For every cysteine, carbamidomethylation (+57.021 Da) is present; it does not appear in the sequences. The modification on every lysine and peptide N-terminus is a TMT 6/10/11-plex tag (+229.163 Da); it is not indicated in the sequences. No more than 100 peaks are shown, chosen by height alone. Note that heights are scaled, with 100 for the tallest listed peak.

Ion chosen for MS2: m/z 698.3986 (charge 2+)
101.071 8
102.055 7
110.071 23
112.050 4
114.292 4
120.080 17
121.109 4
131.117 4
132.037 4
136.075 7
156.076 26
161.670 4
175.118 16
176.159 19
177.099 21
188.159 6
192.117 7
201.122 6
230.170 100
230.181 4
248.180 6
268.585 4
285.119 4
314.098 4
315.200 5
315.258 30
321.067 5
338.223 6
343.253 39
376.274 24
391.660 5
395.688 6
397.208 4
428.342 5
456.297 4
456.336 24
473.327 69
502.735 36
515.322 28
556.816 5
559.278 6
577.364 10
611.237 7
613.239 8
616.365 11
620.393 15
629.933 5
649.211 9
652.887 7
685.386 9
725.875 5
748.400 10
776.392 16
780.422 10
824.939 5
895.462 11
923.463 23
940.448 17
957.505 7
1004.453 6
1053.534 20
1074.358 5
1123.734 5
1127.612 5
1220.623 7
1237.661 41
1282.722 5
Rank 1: LLCCFPK
Confidence: 99%
Modifications: only the fixed ones
Chemical formula: C58[13C]8H108N12[15N]2O14S2
Calculated mass: 1394.7820 Da
Mass error: +0.5 ppm
Matched intensity: 50%
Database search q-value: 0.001
Precursor neutral mass: 1394.783 Da
Order not shown by the fragments: none
Fragment annotation: 120.080 is immonium F; 230.170 is intact tag; 315.258 is a1; 343.253 is b1; 376.274 is y1; 428.342 is a2; 456.297 is y2-NH3; 456.336 is b2; 473.327 is y2; 616.365 is b3; 620.393 is y3; 748.400 is a4; 776.392 is b4; 780.422 is y4; 895.462 is a5; 923.463 is b5; 940.448 is y5; 1053.534 is y6

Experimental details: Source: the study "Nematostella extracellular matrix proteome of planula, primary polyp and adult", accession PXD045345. Taxonomy: Nematostella vectensis. Conditions of this sample: material: decellularized mesoglea (extracellular matrix). The proteins were cleaved with trypsin. Analysis was carried out on Q Exactive.